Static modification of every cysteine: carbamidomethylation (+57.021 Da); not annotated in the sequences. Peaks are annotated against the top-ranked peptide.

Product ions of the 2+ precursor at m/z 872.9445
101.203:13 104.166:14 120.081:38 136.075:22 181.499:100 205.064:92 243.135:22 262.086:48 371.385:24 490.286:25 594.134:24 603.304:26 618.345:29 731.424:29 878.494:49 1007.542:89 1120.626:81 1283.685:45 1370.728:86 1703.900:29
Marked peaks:
490.286  y4
618.345  y5
731.424  y6
878.494  y7
1007.542  y8
1120.626  y9
1283.685  y10
1370.728  y11
205.064  b2
262.086  b3
243.135  int. LE
120.081  Imm-F
136.075  Imm-Y
Hits: {"M[+15.9949]GGLSYLEFLQTLEK": 0.99}
PTMs: oxidation on M1
Molecular formula: C79H125N17O25S
Precursor error: -0.5 ppm
Residues the ladder does not order: M1-G2, T12-K15

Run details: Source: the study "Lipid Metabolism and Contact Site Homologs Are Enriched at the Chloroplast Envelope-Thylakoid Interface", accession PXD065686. Species sampled: Lathyrus oleraceus. Sample conditions: material: chloroplast membrane fraction; extract: sucrose gradient membrane fraction, in-gel tryptic digest. Digest: trypsin. Instrument = Orbitrap Eclipse.